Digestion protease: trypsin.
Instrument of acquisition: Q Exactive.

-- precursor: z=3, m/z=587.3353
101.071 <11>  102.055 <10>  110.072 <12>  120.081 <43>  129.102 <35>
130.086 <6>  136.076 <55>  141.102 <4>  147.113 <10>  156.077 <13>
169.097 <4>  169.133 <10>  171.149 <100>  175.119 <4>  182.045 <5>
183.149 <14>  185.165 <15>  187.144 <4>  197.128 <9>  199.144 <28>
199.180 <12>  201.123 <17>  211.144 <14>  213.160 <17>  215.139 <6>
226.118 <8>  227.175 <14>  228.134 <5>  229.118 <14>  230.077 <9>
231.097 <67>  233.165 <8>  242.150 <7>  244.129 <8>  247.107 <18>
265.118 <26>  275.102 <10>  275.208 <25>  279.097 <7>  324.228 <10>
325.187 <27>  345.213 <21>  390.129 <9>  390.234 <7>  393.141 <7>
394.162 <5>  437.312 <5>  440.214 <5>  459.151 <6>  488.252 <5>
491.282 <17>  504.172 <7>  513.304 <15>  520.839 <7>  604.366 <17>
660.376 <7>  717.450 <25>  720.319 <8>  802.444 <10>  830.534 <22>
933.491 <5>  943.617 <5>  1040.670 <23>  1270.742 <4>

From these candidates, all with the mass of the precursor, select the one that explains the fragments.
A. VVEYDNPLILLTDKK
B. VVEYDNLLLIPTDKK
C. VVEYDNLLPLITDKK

Candidate A: VVEYDNPLILLTDKK.

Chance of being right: 0.99
Peak identities:
| m/z | ion |
|---|---|
| 102.055 | E immonium |
| 129.102 | y1-H2O |
| 130.086 | y1-NH3 |
| 136.076 | Y immonium |
| 147.113 | y1 |
| 171.149 | a2 |
| 199.144 | b2 |
| 275.208 | y2 |
| 324.228 | int PLI |
| 325.187 | int NPL |
| 390.234 | y3 |
| 393.141 | int YDN |
| 437.312 | int PLIL |
| 440.214 | int DNPL |
| 491.282 | y4 |
| 520.839 | y9^2 |
| 604.366 | y5 |
| 717.450 | y6 |
| 720.319 | b6 |
| 830.534 | y7 |
| 943.617 | y8 |
| 1040.670 | y9 |